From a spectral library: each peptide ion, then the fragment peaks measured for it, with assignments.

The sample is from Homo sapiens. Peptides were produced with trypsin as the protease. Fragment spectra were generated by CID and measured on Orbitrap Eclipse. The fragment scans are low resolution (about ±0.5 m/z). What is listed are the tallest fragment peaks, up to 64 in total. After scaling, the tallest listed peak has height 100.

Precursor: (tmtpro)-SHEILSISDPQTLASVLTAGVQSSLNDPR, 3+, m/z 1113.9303
501.27,5
614.31,6 [y5]
701.39,17 [y6]
788.39,26 [y7]
789.42,7 [y7 isotope]
798.08,9
807.13,7 [b12 2+]
854.64,19
863.66,14 [b13 2+]
884.55,7 [b5]
899.19,53 [b14 2+]
900.07,8
916.42,32 [y8]
917.46,11 [y8 isotope]
933.74,26 [b15-H2O 2+]
942.70,15 [b15 2+]
983.24,85
984.20,13
992.05,11 [b16 2+]
992.71,5
1015.53,12 [y9]
1027.82,12 [y20 2+]
1048.82,75 [b17 2+]
1049.72,11
1055.50,7 [y10-NH3]
1066.62,6 [b7-H2O]
1072.57,74 [y10]
1073.54,32 [y10 isotope]
1074.50,6
1084.70,7 [b7]
1090.31,25 [b18-H2O 2+]
1099.38,9 [b18 2+]
1125.86,18 [b19-H2O 2+]
1134.88,9 [b19 2+]
1143.57,21 [y11]
1144.58,10 [y11 isotope]
1163.35,35 [b20 2+]
1164.22,6
1198.96,9
1212.94,59 [b21 2+]
1213.71,12
1244.61,25 [y12]
1245.62,14 [y12 isotope]
1276.97,58 [b22 2+]
1277.84,10
1286.67,34 [b9]
1287.69,14 [b9 isotope]
1311.49,11
1320.44,41 [b23 2+]
1321.31,11
1354.96,9 [b24-H2O 2+]
1357.74,22 [y13]
1358.73,12 [y13 isotope]
1364.03,14 [b24 2+]
1411.59,14
1420.52,28 [b25 2+]
1421.28,7
1477.62,51 [b26 2+]
1478.44,14
1526.03,12 [b27-H2O 2+]
1526.91,7
1535.12,100 [b27 2+]
1535.88,30
1543.77,6 [y15]
Probability: 99%

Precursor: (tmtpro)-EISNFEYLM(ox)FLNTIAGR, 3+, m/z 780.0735
232.21,8 [y2]
303.14,13 [y3]
416.26,9 [y4]
451.30,12
508.33,6
512.78,5
517.30,10 [y5]
594.39,18 [b7 2+]
613.39,8 [y6-H2O]
614.37,12 [y6-NH3]
631.34,22 [y6]
632.34,5 [y6 isotope]
650.96,22 [b8 2+]
657.94,5 [y11 2+]
663.36,8
680.71,5
700.79,6
709.40,8
715.61,5
723.57,6
724.52,40 [b9 2+]
726.48,6 [y7-H2O]
727.47,5
730.58,5
736.20,7
744.39,13 [y7]
745.44,5 [y7 isotope]
746.47,6
748.44,6 [b4]
749.72,7
752.63,16
758.48,7
759.27,6
761.39,6
762.22,14
768.30,8
797.99,38 [b10 2+]
822.41,5
854.54,31 [b11 2+]
855.66,5
870.65,14
879.43,7
887.77,6
889.14,5
889.92,6
891.49,11 [y8]
911.32,6
943.66,20
944.76,7
953.16,25 [y16 2+ or b13-H2O 2+]
962.05,49 [b13 2+]
963.16,7
987.78,5
1009.64,100 [b14-H2O 2+]
1010.58,12
1018.69,19 [b14 2+]
1024.47,14 [b6]
1038.47,11 [y9]
1044.85,9
1045.63,14
1054.16,85 [b15 2+]
1055.07,10
1187.53,9 [b7]
1300.59,7 [b8]
Probability: 99%